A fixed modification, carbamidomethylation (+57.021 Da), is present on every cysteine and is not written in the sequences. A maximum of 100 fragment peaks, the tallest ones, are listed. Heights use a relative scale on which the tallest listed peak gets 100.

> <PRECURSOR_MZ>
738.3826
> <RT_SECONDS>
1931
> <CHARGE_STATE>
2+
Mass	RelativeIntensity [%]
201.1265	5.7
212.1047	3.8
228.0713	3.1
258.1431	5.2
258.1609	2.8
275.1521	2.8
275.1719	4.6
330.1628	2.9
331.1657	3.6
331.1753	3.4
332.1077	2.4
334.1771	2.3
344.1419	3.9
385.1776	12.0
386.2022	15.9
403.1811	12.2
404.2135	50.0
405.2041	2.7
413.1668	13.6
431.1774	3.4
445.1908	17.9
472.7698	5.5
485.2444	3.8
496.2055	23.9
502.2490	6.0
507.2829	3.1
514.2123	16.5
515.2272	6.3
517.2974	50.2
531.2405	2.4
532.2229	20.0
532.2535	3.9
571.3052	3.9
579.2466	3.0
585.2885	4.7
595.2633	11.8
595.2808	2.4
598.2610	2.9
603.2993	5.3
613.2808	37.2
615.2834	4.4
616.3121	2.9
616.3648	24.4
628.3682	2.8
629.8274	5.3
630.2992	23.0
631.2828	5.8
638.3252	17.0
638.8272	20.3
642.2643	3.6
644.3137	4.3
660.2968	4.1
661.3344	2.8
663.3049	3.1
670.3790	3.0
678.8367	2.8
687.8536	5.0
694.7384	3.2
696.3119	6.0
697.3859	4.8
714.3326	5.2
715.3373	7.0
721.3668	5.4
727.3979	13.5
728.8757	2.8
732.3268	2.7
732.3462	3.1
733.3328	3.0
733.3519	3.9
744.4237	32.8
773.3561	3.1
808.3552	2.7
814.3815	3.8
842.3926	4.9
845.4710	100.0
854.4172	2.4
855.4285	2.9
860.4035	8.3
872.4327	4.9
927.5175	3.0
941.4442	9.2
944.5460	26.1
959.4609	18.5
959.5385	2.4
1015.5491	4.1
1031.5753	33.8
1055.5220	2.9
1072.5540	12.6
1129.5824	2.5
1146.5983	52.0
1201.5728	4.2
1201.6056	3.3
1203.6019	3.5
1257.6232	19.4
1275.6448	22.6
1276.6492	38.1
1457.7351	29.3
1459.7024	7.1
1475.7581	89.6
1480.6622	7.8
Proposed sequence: TVEDSVTQVIEQK (very strong, 99%)
PTMs: none; Calculated mass: 1474.7515 Da; Precursor error: -0.6 ppm; Matched intensity: 70%; From protein: Efflux pump membrane transporter (acrB2, A0A0H3C4R5); Precursor neutral mass: 1474.751 Da; Residues whose order the peaks leave open: Q12-K13
Fragment ions: b2 at 201.13; y2-NH3 at 258.14; y2 at 275.17; b3 at 330.16; internal EDS at 332.11; internal VED at 344.14; y3-H2O at 386.20; internal DSVT at 403.18; y3 at 404.21; internal VEDS at 431.18; b4 at 445.19; y8^2 at 472.77; y9-H2O^2 at 507.28; b5-H2O at 514.21; y4 at 517.30; b5 at 532.22; a6 at 603.30; b6-H2O at 613.28; y5 at 616.36; b6 at 631.28; y11^2 at 638.33; y11^2 13C at 638.83; y12^2 at 687.85; b7-H2O at 714.33; y6-NH3 at 727.40; b7 at 732.35; y6 at 744.42; b8-H2O at 842.39; y7 at 845.47; b8 at 860.40; y8-NH3 at 927.52; b9-H2O at 941.44; y8 at 944.55; b9 at 959.46; y9 at 1031.58; b10-NH3 at 1055.52; b10 at 1072.55; y10-NH3 at 1129.58; y10 at 1146.60; b11 at 1201.61; y11-H2O at 1257.62; y11 at 1275.64; precursor at 1475.76

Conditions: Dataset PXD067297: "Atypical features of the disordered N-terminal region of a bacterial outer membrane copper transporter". The sample was taken from Caulobacter vibrioides NA1000. Enzyme: trypsin. Run on timsTOF Pro.